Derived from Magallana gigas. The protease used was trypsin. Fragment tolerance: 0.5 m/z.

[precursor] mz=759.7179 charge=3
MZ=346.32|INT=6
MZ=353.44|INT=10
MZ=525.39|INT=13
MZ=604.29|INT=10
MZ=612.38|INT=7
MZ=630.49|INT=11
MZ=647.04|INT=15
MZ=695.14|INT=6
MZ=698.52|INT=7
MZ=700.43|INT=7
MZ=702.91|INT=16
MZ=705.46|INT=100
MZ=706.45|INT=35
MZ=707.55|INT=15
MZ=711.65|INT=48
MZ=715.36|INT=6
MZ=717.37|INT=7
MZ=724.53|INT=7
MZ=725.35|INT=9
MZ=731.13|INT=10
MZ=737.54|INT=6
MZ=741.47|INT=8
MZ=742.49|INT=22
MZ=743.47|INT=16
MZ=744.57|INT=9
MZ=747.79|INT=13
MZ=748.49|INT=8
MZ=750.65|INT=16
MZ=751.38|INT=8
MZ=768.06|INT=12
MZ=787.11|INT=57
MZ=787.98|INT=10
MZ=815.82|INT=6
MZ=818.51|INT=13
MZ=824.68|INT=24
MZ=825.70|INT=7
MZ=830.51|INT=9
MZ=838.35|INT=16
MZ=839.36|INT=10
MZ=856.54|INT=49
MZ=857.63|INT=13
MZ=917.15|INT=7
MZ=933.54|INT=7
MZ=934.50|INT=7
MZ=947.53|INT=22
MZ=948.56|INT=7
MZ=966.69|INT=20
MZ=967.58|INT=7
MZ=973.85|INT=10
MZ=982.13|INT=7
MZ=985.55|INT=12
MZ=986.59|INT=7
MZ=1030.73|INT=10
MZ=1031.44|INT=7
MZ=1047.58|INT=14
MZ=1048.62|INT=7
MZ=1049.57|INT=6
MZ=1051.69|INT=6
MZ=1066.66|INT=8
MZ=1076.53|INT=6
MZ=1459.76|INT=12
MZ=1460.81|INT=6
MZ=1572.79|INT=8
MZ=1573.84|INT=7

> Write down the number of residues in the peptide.
21 residues.

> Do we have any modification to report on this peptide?
The answer is no.

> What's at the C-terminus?
Lysine (K).

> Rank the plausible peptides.
SAGVDSILIENMNDLPYVQAK (firm, 99%)

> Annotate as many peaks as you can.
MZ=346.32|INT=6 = y_3
MZ=353.44|INT=10 = y_6^2
MZ=525.39|INT=13 = unknown
MZ=604.29|INT=10 = unknown
MZ=612.38|INT=7 = b_7-H2O
MZ=630.49|INT=11 = b_7
MZ=647.04|INT=15 = y_11^2
MZ=695.14|INT=6 = unknown
MZ=698.52|INT=7 = unknown
MZ=700.43|INT=7 = unknown
MZ=702.91|INT=16 = unknown
MZ=705.46|INT=100 = y_6
MZ=706.45|INT=35 = y_6 M+1
MZ=707.55|INT=15 = unknown
MZ=711.65|INT=48 = y_12^2
MZ=715.36|INT=6 = unknown
MZ=717.37|INT=7 = unknown
MZ=724.53|INT=7 = unknown
MZ=725.35|INT=9 = b_8-H2O
MZ=731.13|INT=10 = unknown
MZ=737.54|INT=6 = unknown
MZ=741.47|INT=8 = unknown
MZ=742.49|INT=22 = unknown
MZ=743.47|INT=16 = unknown
MZ=744.57|INT=9 = unknown
MZ=747.79|INT=13 = unknown
MZ=748.49|INT=8 = unknown
MZ=750.65|INT=16 = unknown
MZ=751.38|INT=8 = unknown
MZ=768.06|INT=12 = y_13^2
MZ=787.11|INT=57 = b_15^2
MZ=787.98|INT=10 = unknown
MZ=815.82|INT=6 = unknown
MZ=818.51|INT=13 = y_7
MZ=824.68|INT=24 = y_14^2
MZ=825.70|INT=7 = unknown
MZ=830.51|INT=9 = unknown
MZ=838.35|INT=16 = unknown
MZ=839.36|INT=10 = unknown
MZ=856.54|INT=49 = b_9
MZ=857.63|INT=13 = b_9 M+1
MZ=917.15|INT=7 = b_17^2
MZ=933.54|INT=7 = y_8
MZ=934.50|INT=7 = unknown
MZ=947.53|INT=22 = unknown
MZ=948.56|INT=7 = unknown
MZ=966.69|INT=20 = b_18^2
MZ=967.58|INT=7 = unknown
MZ=973.85|INT=10 = unknown
MZ=982.13|INT=7 = y_17^2
MZ=985.55|INT=12 = b_10
MZ=986.59|INT=7 = b_10 M+1
MZ=1030.73|INT=10 = b_19^2
MZ=1031.44|INT=7 = y_18^2
MZ=1047.58|INT=14 = y_9
MZ=1048.62|INT=7 = y_9 M+1
MZ=1049.57|INT=6 = unknown
MZ=1051.69|INT=6 = unknown
MZ=1066.66|INT=8 = unknown
MZ=1076.53|INT=6 = unknown
MZ=1459.76|INT=12 = b_14
MZ=1460.81|INT=6 = b_14 M+1
MZ=1572.79|INT=8 = b_15
MZ=1573.84|INT=7 = b_15 M+1

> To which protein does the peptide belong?
BtpA family membrane complex biogenesis protein (A0A8W8JV69), residues 17 to 37.

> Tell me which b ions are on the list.
b7, b9, b10, b14, b15, b17, b18 and b19.